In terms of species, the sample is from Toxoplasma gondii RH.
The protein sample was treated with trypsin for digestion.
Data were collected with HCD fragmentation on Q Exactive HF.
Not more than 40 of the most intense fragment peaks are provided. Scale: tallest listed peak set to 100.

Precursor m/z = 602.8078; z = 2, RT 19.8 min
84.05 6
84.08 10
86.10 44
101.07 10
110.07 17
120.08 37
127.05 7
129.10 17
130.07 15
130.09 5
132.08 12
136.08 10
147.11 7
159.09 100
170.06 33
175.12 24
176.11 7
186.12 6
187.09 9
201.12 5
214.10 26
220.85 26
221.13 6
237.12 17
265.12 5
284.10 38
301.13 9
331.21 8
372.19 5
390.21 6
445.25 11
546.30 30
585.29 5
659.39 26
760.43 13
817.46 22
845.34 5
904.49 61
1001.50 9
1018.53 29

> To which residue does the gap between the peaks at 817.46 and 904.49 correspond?
The separation is 87.03, consistent with serine (S) at residue mass 87.03.

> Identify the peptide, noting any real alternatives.
WNSGTLTNGVR
Conf.: almost certain

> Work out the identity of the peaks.
imm. W (159.09) | y9 (904.49) | imm. L/I (86.10) | b2-NH3 (284.10) | y5 (546.30) | y10 (1018.53) | y6 (659.39) | y1 (175.12) | y8 (817.46) | y7 (760.43) | y4 (445.25) | b2 (301.13) | y10-NH3 (1001.50) | y3 (331.21) | int(TNGV) (372.19)

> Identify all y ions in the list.
y1, y3, y4, y5, y6, y7, y8, y9 and y10.